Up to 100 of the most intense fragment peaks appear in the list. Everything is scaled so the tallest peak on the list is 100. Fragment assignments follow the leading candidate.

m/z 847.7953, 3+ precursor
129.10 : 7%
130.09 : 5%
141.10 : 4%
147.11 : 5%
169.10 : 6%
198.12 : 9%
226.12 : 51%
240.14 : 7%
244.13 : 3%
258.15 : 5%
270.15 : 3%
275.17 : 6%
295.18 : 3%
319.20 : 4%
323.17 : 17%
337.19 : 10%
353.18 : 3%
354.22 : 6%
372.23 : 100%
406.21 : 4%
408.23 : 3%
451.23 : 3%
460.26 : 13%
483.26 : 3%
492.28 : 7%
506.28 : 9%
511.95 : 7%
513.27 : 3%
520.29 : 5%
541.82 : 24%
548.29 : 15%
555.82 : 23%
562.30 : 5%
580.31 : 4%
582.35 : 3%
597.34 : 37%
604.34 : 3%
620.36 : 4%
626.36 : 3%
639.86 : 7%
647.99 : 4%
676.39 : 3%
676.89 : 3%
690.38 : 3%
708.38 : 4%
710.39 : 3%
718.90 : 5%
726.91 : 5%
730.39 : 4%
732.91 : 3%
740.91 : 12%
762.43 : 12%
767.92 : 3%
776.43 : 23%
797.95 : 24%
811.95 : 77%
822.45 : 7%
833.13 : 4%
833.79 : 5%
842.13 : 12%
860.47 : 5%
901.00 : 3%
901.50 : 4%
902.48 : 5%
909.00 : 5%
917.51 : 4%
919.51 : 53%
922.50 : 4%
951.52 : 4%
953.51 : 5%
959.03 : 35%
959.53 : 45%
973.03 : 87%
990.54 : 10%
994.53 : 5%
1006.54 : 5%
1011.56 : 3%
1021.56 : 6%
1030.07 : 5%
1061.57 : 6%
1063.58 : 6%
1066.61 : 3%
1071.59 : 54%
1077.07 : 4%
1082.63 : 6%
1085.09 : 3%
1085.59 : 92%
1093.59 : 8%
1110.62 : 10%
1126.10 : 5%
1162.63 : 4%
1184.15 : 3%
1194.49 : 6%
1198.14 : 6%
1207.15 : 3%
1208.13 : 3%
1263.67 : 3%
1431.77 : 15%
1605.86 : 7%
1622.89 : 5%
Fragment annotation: y1 +K at 147.11 | y2 +Q at 275.17 | y3 +P at 372.23 | y5 +PQ at 597.34 | y7 +PQ at 822.45 | y8 +P at 919.51 | y8^2 at 460.26 | y9 +A at 990.54 | y10 +A at 1061.57 | y11 +T at 1162.63 | y12 +T at 1263.67 | y14 +PA at 1431.77 | b5^2 at 319.20 | b9 at 1011.56 | b9^2 at 506.28 | b10 +V at 1110.62 | b10^2 at 555.82 | b11^2 +P at 604.34 | b12^2 +A at 639.86 | b13^2 +T at 690.38 | b14^2 +T at 740.91 | b15^2 +A at 776.43 | b16 +A at 1622.89 | b16^2 at 811.95 | b17^2 +P at 860.47 | b18^2 +P at 909.00 | b19^2 +Q at 973.03 | b20^2 +P at 1021.56 | b21^2 +Q at 1085.59 | b23^2 +PQ at 1198.14 | y1-H2O at 129.10 | y1-NH3 at 130.09 | y2-NH3 at 258.15 | y3-H2O at 354.22 | y4-NH3 at 483.26 | y5-NH3 at 580.31 | y8-NH3 at 902.48 | y23-H2O^2 at 1184.15 | b5-NH3 at 620.36 | b9-NH3 at 994.53 | b10-NH3 at 1093.59 | b15-NH3^2 at 767.92 | b16-NH3 at 1605.86 | b21-NH3^2 at 1077.07 | a10 at 1082.63 | parent-NH3^3 at 842.13 | PA-CO internal at 141.10 | PA internal at 169.10 | QP-CO internal at 198.12 | QP internal at 226.12 | AAP internal at 240.14 | TAA internal at 244.13 | PAT internal at 270.15 | PPQ internal at 323.17 | AAPP internal at 337.19 | PVPGG internal at 408.23 | PQPQ internal at 451.23 | PATTAA internal at 513.27 | PPQPQ internal at 548.29
Likeliest peptide: RRQPVPGGYVPATTAAPPQPQPQK
ID confidence: 0.99
PTMs: none | Elemental formula: C113H181N35O32 | Theoretical neutral mass: 2540.3612 Da | Error: +1.1 ppm | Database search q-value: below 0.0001 | Source protein: Cyclin-T-like (LOC113504303, A0A7E5WQB7) | Measured neutral mass: 2540.364 Da

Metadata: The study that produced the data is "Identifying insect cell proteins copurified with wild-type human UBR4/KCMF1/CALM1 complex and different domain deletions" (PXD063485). The sample analysed here came from Trichoplusia ni. The sample: strain: High Five cells; material: purified recombinant human UBR4/KCMF1/CALM1 complex with copurified insect proteins; extract: HisTrap affinity and size-exclusion purification. The protease used was trypsin. Mass spectrometer Orbitrap Exploris 480, fragmentation HCD.